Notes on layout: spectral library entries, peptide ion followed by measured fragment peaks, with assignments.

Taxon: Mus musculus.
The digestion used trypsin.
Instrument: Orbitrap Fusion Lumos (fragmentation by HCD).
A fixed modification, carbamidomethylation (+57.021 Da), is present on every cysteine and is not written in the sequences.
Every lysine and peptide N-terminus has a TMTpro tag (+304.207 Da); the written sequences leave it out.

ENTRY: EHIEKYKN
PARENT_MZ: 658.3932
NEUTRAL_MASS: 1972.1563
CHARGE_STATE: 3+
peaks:
- (102.055, 0.05) E immonium
- (103.347, 0.03)
- (106.075, 0.04)
- (110.071, 0.05) H immonium
- (148.885, 0.04)
- (155.631, 0.05)
- (158.964, 0.06)
- (160.043, 0.05)
- (173.150, 0.06)
- (175.119, 0.11)
- (178.053, 0.15)
- (178.166, 0.06)
- (178.257, 0.66)
- (178.267, 0.31)
- (184.073, 0.08)
- (187.268, 0.05)
- (197.369, 0.06)
- (200.370, 0.05)
- (210.025, 0.23)
- (227.103, 0.08)
- (230.171, 0.59)
- (232.140, 0.06)
- (232.177, 0.13)
- (267.255, 0.06)
- (290.739, 0.07)
- (292.185, 0.05)
- (305.215, 0.50) intact tag
- (312.966, 0.05)
- (319.161, 0.18)
- (323.225, 0.17)
- (362.183, 0.06)
- (388.288, 0.33)
- (432.244, 0.09)
- (434.259, 0.39) b1
- (451.321, 0.35)
- (455.214, 0.10)
- (565.363, 0.11) y2
- (571.317, 0.24) b2
- (580.866, 0.09) y4 2+
- (591.696, 0.07)
- (614.380, 0.14)
- (620.379, 0.10)
- (636.383, 0.07) y5-H2O 2+
- (636.877, 0.08) y5-NH3 2+
- (640.138, 0.06)
- (640.327, 0.10)
- (645.391, 0.08) y5 2+
- (652.717, 0.36) precursor-NH3 3+
- (665.382, 0.07)
- (684.401, 0.14) b3
- (685.535, 0.08)
- (701.929, 0.10) y6 2+
- (704.909, 0.10) b6 2+
- (728.426, 0.19) y3
- (761.916, 0.08)
- (764.447, 0.16)
- (770.462, 0.20) y7 2+
- (813.442, 0.11) b4
- (834.978, 0.13)
- (842.499, 0.08)
- (843.498, 0.10)
- (852.026, 0.07)
- (852.512, 0.08)
- (872.503, 0.32)
- (898.506, 0.24)
- (900.513, 0.28)
- (901.012, 0.38)
- (907.015, 0.55)
- (907.508, 0.74)
- (909.523, 1.00)
- (1005.619, 0.07)
- (1117.639, 0.08)
- (1132.634, 0.07)
- (1155.481, 0.07)
- (1158.471, 0.19)
- (1159.473, 0.20)
- (1159.626, 0.08)
- (1160.476, 0.37)
- (1222.644, 0.07)
- (1252.673, 0.07)
- (1635.845, 0.09)
- (1639.890, 0.12)
- (1643.901, 0.08)
- (1645.898, 0.16)
- (1652.893, 0.17)
- (1655.876, 0.08)
- (1656.906, 0.24)
- (1658.899, 0.17)
- (1659.176, 0.07)
- (1661.910, 0.16)
- (1662.926, 0.39)
- (1664.909, 0.20)
- (1669.339, 0.08)
- (1767.904, 0.07)
//
Match probability: 99%

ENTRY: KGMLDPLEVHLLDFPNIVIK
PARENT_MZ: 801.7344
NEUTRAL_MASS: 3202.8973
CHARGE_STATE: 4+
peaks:
- (110.071, 0.58) H immonium
- (120.081, 0.14) F immonium
- (136.076, 0.03)
- (178.258, 0.30)
- (178.268, 0.07)
- (184.073, 0.04)
- (211.144, 0.03) internal PL
- (212.103, 0.21) internal PN
- (223.156, 0.04) internal HL-CO
- (230.171, 0.20)
- (237.135, 0.05) internal VH
- (251.150, 0.08) internal HL
- (297.193, 0.03)
- (305.214, 0.12) intact tag
- (311.172, 0.05)
- (323.225, 0.14)
- (325.187, 0.14) internal PNI
- (340.187, 0.07) internal PLE
- (342.202, 0.04) internal LEV
- (369.262, 0.05) b1 2+
- (388.288, 0.12)
- (404.283, 0.04)
- (417.587, 0.04)
- (418.300, 0.06)
- (424.257, 0.08) internal PNIV
- (451.320, 0.72) y1
- (461.304, 0.03)
- (463.293, 0.05) b3 2+
- (479.262, 0.12) internal LEVH
- (491.297, 0.10)
- (491.798, 0.15)
- (517.368, 0.07)
- (519.834, 0.06) b4 2+
- (544.298, 0.05)
- (544.799, 0.05)
- (548.342, 0.14)
- (564.405, 0.58) y2
- (568.007, 0.07)
- (574.390, 0.03)
- (576.315, 0.04) internal PLEVH
- (576.849, 0.08)
- (577.005, 0.30) b10 3+
- (577.348, 1.00) b5 2+
- (577.673, 0.04)
- (578.335, 0.04)
- (583.878, 0.05)
- (588.378, 0.06)
- (597.375, 0.12)
- (597.875, 0.23)
- (614.700, 0.17) b11 3+
- (625.876, 0.07) b6 2+
- (643.408, 0.06)
- (652.393, 0.07) b12 3+
- (657.412, 0.05)
- (661.385, 0.03)
- (663.474, 0.42) y3
- (668.424, 0.04)
- (670.909, 0.05)
- (671.408, 0.19)
- (671.912, 0.42)
- (682.416, 0.21) b7 2+
- (689.397, 0.06) internal PLEVHL
- (690.737, 0.50) b13 3+
- (714.457, 0.04)
- (728.453, 0.11)
- (730.425, 0.09)
- (732.941, 0.07)
- (737.442, 0.03)
- (737.520, 0.04) b1
- (739.762, 0.09) b14 3+
- (746.441, 0.07)
- (746.939, 0.93) b8 2+
- (776.558, 0.09) y4
- (782.476, 0.08)
- (795.971, 0.05)
- (796.473, 0.76) b9 2+
- (803.489, 0.05)
- (810.122, 0.04) b16 3+
- (810.459, 0.11) b16 3+ iso1
- (851.001, 0.05)
- (865.006, 0.16) b10 2+
- (890.603, 0.08) y5
- (901.570, 0.05)
- (917.508, 0.08)
- (921.546, 0.08) b11 2+
- (957.038, 0.04)
- (957.537, 0.06)
- (978.587, 0.03)
- (987.654, 0.31) y6
- (993.556, 0.04)
- (996.563, 0.06)
- (997.567, 0.07)
- (999.575, 0.06)
- (1035.603, 0.10) b13 2+
- (1109.628, 0.06)
- (1134.720, 0.05) y7
- (1153.690, 0.17) b5
- (1185.686, 0.05)
- (1249.749, 0.04) y8
- (1492.865, 0.04) b8
//
Match probability: 99%

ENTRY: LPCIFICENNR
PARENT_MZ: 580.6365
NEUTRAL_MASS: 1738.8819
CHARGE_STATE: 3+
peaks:
- (105.824, 0.01)
- (110.072, 0.02)
- (112.087, 0.01) R-NH3 immonium
- (115.087, 0.07)
- (116.017, 0.02)
- (120.081, 0.41) F immonium
- (158.093, 0.02) y1-NH3
- (167.082, 0.02)
- (175.119, 0.07) y1
- (178.260, 0.02)
- (230.096, 0.05) internal PC-CO
- (230.171, 0.04)
- (232.177, 0.01)
- (233.165, 0.12) internal IF-CO
- (248.195, 0.01)
- (255.109, 0.01)
- (258.091, 0.05) internal PC
- (258.180, 0.06)
- (261.160, 0.03) internal IF
- (262.086, 0.02) internal CE-CO
- (266.693, 0.14)
- (272.136, 0.03) y2-NH3
- (274.123, 0.02) internal CI
- (289.162, 0.03) y2
- (290.081, 0.04) internal CE
- (292.691, 0.04)
- (304.232, 0.01)
- (305.215, 0.09) intact tag
- (323.226, 0.02)
- (324.198, 0.05)
- (337.638, 0.01) y5-H2O 2+
- (338.195, 0.06)
- (343.181, 0.02)
- (346.643, 0.04) y5 2+
- (349.233, 0.04)
- (352.127, 0.01)
- (369.152, 0.02)
- (371.175, 0.02) internal PCI
- (386.179, 0.05) y3-NH3
- (388.288, 0.02)
- (390.304, 0.10) a1
- (394.737, 0.02)
- (403.207, 0.13) y3
- (404.124, 0.02) internal CEN
- (405.279, 0.04)
- (417.297, 0.06)
- (418.299, 1.00) b1
- (421.192, 0.01) internal CIF
- (433.274, 0.30)
- (451.321, 0.05)
- (514.238, 0.02) y4-H2O
- (515.220, 0.01) y4-NH3
- (515.353, 0.02) b2
- (518.167, 0.01) internal CENN
- (531.383, 0.01)
- (532.249, 0.17) y4
- (532.379, 0.03)
- (539.315, 0.01)
- (548.374, 0.02)
- (552.348, 0.11)
- (562.353, 0.04)
- (564.405, 0.03)
- (583.372, 0.03)
- (584.374, 0.40)
- (645.426, 0.01)
- (647.389, 0.10) a3
- (652.402, 0.01)
- (657.244, 0.01)
- (658.227, 0.03)
- (674.272, 0.02) y5-H2O
- (674.381, 0.04)
- (675.253, 0.07) y5-NH3
- (675.384, 0.68) b3
- (692.280, 0.81) y5
- (697.459, 0.04)
- (714.356, 0.02)
- (739.433, 0.02)
- (760.473, 0.10) a4
- (787.466, 0.02)
- (788.348, 0.03)
- (788.468, 0.33) b4
- (805.364, 0.54) y6
- (835.501, 0.01)
- (907.540, 0.02) a5
- (935.409, 0.03) y7-NH3
- (935.536, 0.11) b5
- (952.433, 0.49) y7
- (1065.518, 0.08) y8
- (1225.557, 0.01) y9
//
Match probability: 99%

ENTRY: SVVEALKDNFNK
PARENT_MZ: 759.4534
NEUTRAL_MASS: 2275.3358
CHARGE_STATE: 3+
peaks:
- (110.071, 0.27)
- (120.081, 0.15) F immonium
- (136.076, 0.11)
- (167.056, 0.10)
- (173.150, 0.09)
- (175.119, 0.07)
- (175.157, 0.07)
- (178.262, 0.60)
- (230.171, 0.94)
- (232.177, 0.18)
- (239.096, 0.06)
- (299.062, 0.22)
- (305.215, 0.58) intact tag
- (322.223, 0.06)
- (323.226, 0.69)
- (359.029, 0.06)
- (360.029, 0.09)
- (362.237, 0.15)
- (377.250, 0.07)
- (388.289, 0.30)
- (390.303, 0.07)
- (392.247, 0.25) b1
- (418.299, 0.15)
- (450.319, 0.07)
- (451.321, 1.00) y1
- (461.307, 0.06)
- (462.302, 0.06)
- (463.320, 0.09) a2
- (490.295, 0.23)
- (491.317, 0.21) b2
- (508.343, 0.06)
- (508.822, 0.08)
- (517.368, 0.08)
- (532.343, 0.07)
- (533.337, 0.07)
- (540.821, 0.07)
- (554.356, 0.06)
- (561.332, 0.29)
- (565.365, 0.18) y2
- (575.690, 0.07)
- (580.363, 0.28)
- (581.358, 0.06)
- (590.383, 0.25) b3
- (598.389, 0.45)
- (616.436, 0.09)
- (617.430, 0.07) internal ALK
- (645.429, 0.11)
- (668.430, 0.11) b7 2+
- (680.404, 0.15)
- (691.435, 0.06) a4
- (693.449, 0.16)
- (708.401, 0.53)
- (711.474, 0.46)
- (712.432, 0.09) y3
- (719.427, 0.29) b4
- (725.943, 0.22) b8 2+
- (738.090, 0.06)
- (744.450, 0.06)
- (750.961, 0.07)
- (753.452, 0.10) precursor-H2O 3+
- (753.781, 0.18) precursor-NH3 3+
- (779.473, 0.16) y8 2+
- (782.961, 0.11) b9 2+
- (790.463, 0.32) b5
- (807.471, 0.76)
- (809.455, 0.06) y4-NH3
- (810.541, 0.24)
- (826.474, 0.37) y4
- (843.987, 0.06) y9 2+
- (856.501, 0.12) b10 2+
- (893.524, 0.10) y10 2+
- (903.551, 0.17) b6
- (913.522, 0.11) b11 2+
- (920.557, 0.58)
- (941.497, 0.20) y5
- (957.610, 0.17)
- (986.575, 0.10)
- (1024.098, 0.18)
- (1028.648, 0.12)
- (1050.094, 0.07)
- (1051.101, 0.11)
- (1051.604, 0.19)
- (1058.608, 0.41)
- (1060.111, 0.51)
- (1062.106, 0.07)
- (1067.625, 0.21)
- (1203.694, 0.06)
- (1288.781, 0.18)
- (1294.758, 0.07)
- (1357.797, 0.18)
- (1359.813, 0.12)
- (1360.813, 0.72)
- (1373.806, 0.07) y6
- (1956.067, 0.10)
- (1958.061, 0.10)
- (1960.073, 0.07)
- (1962.093, 0.14)
- (1964.106, 0.13)
- (1966.102, 0.15)
- (1968.107, 0.19)
//
Match probability: 99%